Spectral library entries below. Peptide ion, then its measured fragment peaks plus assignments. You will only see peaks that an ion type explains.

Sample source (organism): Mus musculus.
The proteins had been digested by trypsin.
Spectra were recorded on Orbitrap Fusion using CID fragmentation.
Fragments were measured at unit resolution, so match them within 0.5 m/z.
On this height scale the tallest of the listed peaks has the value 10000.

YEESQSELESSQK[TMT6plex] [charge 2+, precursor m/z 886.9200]
[265.32,546] [a2],
[293.29,388] [b2],
[376.41,3125] [y1],
[377.23,337] [y1 isotope],
[422.25,1143] [b3],
[487.41,335] [y2-17],
[504.44,2537] [y2],
[509.27,346] [b4],
[591.47,4951] [y3],
[619.29,703] [b5-18],
[637.35,1075] [b5],
[661.54,349] [y4-17],
[676.49,832] [y10(2+)],
[678.44,10000] [y4],
[679.28,415] [y4 isotope],
[706.48,688] [b6-18],
[724.30,557] [b6],
[789.56,519] [y5-18],
[807.52,6494] [y5],
[808.37,911] [y5 isotope],
[835.49,1014] [b7-18],
[853.45,1353] [b7],
[878.06,2820] [precursor-18(2+)],
[920.63,5977] [y6],
[921.55,540] [y6 isotope],
[948.56,1055] [b8-18],
[966.58,2034] [b8],
[1031.82,296] [y7-18],
[1049.74,2477] [y7],
[1077.69,734] [b9-18],
[1095.62,3523] [b9],
[1096.67,281] [b9 isotope],
[1118.75,335] [y8-18],
[1136.77,5767] [y8],
[1164.61,570] [b10-18],
[1182.72,1719] [b10],
[1251.79,402] [b11-18],
[1264.94,842] [y9],
[1269.76,830] [b11],
[1351.87,1696] [y10],
[1379.84,679] [b12-18],
[1397.79,1727] [b12]
Certainty: 99%